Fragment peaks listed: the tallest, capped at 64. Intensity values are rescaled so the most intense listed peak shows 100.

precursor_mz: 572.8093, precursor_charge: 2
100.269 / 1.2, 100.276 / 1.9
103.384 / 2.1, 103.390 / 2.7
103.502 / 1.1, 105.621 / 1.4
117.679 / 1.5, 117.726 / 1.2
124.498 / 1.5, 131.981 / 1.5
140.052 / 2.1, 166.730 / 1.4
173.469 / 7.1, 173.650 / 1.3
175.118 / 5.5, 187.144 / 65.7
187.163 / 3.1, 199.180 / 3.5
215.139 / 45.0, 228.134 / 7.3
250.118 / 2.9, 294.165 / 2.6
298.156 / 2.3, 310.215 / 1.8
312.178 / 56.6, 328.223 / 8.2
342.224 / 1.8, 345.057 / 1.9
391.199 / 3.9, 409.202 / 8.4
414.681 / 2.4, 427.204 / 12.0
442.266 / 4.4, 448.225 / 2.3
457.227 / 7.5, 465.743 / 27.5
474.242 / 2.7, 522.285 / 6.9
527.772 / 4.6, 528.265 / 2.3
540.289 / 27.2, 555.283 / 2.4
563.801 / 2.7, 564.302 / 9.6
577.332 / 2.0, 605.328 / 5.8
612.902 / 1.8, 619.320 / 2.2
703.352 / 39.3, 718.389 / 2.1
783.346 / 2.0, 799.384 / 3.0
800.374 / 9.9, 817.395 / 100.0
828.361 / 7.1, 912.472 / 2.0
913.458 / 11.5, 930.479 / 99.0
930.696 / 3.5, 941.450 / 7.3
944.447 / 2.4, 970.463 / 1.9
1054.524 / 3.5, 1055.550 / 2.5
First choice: TLLNYLDHR 99%
Elemental formula: C51H81N15O15; Share of listed intensity explained: 84%; Backbone bonds with an ion: 8 of 8; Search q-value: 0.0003; Protein match: Arginase (SJAG_03398, B6K445); Location: 2-10
Assignments: 175.118 y1+, 187.144 a2+, 215.139 b2+, 228.134 internal LN, 294.165 y2-H2O+, 310.215 b3-H2O+, 312.178 y2+, 328.223 b3+, 391.199 internal LNY, 409.202 y6++, 427.204 y3+, 442.266 b4+, 457.227 y7-NH3++, 465.743 y7++, 522.285 y8++, 540.289 y4+, 563.801 prec-H2O++, 577.332 a5+, 605.328 b5+, 703.352 y5+, 799.384 y6-H2O+, 800.374 y6-NH3+, 817.395 y6+, 912.472 y7-H2O+, 913.458 y7-NH3+, 930.479 y7+

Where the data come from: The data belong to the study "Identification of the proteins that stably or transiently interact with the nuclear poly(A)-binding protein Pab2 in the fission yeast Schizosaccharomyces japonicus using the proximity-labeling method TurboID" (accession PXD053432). organism=Schizosaccharomyces japonicus. Recorded for this sample: material: vegetative cells; genotype: Pab2-TurboID fusion; treatment: bait: Pab2-TurboID proximity labeling; extract: streptavidin enrichment of biotinylated proteins. Proteins were proteolysed with trypsin. Instrument used: Orbitrap Fusion. Fragmentation used: HCD.